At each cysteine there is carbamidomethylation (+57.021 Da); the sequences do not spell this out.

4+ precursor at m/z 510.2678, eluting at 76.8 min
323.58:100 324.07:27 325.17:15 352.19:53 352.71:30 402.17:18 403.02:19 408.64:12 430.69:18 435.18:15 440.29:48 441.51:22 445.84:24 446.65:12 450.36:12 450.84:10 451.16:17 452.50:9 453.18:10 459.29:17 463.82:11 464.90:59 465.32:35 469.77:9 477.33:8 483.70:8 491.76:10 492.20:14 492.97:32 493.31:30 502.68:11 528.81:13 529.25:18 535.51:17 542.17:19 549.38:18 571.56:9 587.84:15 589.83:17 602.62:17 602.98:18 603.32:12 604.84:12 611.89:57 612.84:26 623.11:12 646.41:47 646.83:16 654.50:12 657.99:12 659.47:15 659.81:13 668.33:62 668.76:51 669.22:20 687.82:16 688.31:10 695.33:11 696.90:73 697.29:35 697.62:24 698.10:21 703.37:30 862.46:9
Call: RHGLEQTIADTLGPGGIM[Oxidation]R
How sure: 0.99
PTMs: oxidation on M18
Formula: C85H144N28O28S
Calculated monoisotopic mass: 2037.0426 Da
Matched intensity: 22%
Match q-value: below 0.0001
From protein: Alpha-galactosidase (melA, P06720)
Protein positions: 104-122
Precursor neutral mass: 2037.042 Da
Order taken from the database: R1-T11, I17-R19
Interpreted peaks: y3 435.18 | y4 492.20 | y5 549.38 | b11^2 611.89 | y6 646.41 | y13^2 or b12-H2O^2 659.47 | b12^2 668.33 | b13^2 696.90 | y7 703.37

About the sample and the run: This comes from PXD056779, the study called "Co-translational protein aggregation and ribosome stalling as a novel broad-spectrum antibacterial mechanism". Species sampled: Escherichia coli. Experimental condition: material: cells. Digestion protease: trypsin. Instrument | LTQ Orbitrap Elite. Fragment m/z values are accurate only to about 0.5.